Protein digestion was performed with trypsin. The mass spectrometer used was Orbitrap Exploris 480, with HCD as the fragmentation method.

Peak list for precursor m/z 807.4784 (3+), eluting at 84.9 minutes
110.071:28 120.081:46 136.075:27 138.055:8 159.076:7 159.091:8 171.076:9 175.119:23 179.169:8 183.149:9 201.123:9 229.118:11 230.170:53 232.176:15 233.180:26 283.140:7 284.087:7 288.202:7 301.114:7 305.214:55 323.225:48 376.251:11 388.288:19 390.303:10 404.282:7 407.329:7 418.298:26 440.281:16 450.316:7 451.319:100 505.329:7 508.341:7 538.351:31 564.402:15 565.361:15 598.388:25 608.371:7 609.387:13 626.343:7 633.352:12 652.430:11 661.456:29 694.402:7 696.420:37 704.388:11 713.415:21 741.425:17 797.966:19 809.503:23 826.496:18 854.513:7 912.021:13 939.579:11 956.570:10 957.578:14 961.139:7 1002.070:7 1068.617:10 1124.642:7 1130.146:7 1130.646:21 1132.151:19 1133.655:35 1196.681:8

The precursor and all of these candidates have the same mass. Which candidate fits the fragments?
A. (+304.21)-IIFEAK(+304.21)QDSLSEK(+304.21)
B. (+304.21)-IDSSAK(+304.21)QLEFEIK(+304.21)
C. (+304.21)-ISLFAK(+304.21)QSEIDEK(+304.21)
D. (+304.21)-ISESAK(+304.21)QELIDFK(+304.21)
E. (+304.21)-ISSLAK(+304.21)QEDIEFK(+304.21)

(+304.21)-ISESAK(+304.21)QELIDFK(+304.21), candidate D. Looking at matched b and y ions, we get 3 for A, 4 for B, 4 for C, 14 for D and 6 for E.

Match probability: 99%
Ions assigned: 451.319: y1, 305.214: intact tag, 120.081: immonium F, 418.298: b1, 598.388: y2, 713.415: y3, 797.966: b9++, 826.496: y4, 741.425: b8++, 912.021: b11++, 939.579: y5, 390.303: a1, 1068.617: y6, 1196.681: y7, 505.329: b2, 854.513: b10++, 1002.070: y12++